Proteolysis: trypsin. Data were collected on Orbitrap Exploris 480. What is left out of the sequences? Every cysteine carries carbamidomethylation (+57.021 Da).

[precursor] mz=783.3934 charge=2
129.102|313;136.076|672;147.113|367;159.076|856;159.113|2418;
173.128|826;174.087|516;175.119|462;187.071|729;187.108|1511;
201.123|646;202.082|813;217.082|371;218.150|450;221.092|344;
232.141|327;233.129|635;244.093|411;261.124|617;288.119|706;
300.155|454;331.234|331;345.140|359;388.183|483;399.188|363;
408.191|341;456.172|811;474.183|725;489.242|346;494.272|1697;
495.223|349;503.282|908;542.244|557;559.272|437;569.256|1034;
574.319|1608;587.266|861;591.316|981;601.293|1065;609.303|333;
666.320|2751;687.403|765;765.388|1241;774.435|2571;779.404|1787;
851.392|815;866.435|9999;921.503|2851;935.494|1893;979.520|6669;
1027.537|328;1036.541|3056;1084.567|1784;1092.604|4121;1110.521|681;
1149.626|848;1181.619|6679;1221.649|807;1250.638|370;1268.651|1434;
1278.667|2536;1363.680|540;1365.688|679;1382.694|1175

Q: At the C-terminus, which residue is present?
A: It is arginine (R).

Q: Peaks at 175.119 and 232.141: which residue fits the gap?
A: Gap: 57.022 | Match: glycine (G) | Residue mass: 57.021

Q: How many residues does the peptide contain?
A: 15 amino acid residues.

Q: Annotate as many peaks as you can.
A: [(136.076, "immonium Y"), (159.076, "b2+"), (175.119, "y1+"), (187.071, "internal GE"), (232.141, "y2+"), (244.093, "internal GEG"), (288.119, "b3+"), (300.155, "internal GEL"), (345.140, "b4+"), (456.172, "b5-H2O+"), (474.183, "b5+"), (494.272, "y4+"), (559.272, "a6+"), (569.256, "b6-H2O+"), (587.266, "b6+"), (609.303, "y5+"), (666.320, "y6+"), (779.404, "y7+"), (866.435, "y8+"), (979.520, "y9+"), (1092.604, "y10+"), (1221.649, "y11+"), (1278.667, "y12+")]

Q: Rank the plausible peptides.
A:
1. TGEGELISLGDYVGR [firm, 99%]
Looks chimeric with: SISEITGIYLGEGAR [z=2] - b2+ 201.123, y5+ 489.242, y7+ 765.388, y9+ 935.494, y10+ 1036.541, y11+ 1149.626